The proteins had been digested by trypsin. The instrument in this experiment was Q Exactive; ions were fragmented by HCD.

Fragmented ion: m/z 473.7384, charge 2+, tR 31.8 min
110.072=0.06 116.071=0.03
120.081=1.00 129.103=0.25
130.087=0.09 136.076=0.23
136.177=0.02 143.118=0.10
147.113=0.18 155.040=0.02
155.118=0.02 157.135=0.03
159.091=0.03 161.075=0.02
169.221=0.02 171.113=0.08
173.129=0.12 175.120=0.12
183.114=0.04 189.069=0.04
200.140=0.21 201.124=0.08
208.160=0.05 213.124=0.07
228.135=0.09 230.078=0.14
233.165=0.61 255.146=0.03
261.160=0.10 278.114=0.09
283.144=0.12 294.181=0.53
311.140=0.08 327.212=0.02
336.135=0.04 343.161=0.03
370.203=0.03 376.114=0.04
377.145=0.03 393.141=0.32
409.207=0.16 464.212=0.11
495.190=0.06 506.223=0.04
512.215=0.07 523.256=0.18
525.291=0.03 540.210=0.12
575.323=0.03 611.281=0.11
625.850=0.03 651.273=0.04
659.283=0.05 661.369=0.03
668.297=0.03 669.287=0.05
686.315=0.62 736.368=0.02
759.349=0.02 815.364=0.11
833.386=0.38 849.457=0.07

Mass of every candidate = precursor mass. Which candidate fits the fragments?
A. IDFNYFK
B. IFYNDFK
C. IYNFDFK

Option B. Matching the b and y ions to the spectrum gives 3 for A, 7 for B and 4 for C.

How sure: 0.99
Explained peaks:
120.08: Imm-F
686.32: y5
233.17: a2
294.18: y2
833.39: y6
393.14: int YND
129.10: y1-H2O
136.08: Imm-Y
523.26: y4
147.11: y1
409.21: y3
230.08: int ND
540.21: int FYND
283.14: int FY-CO
815.36: y6-H2O
261.16: b2
130.09: y1-NH3
278.11: int YN
311.14: int FY
669.29: y5-NH3
506.22: y4-NH3
377.15: int NDF
668.30: y5-H2O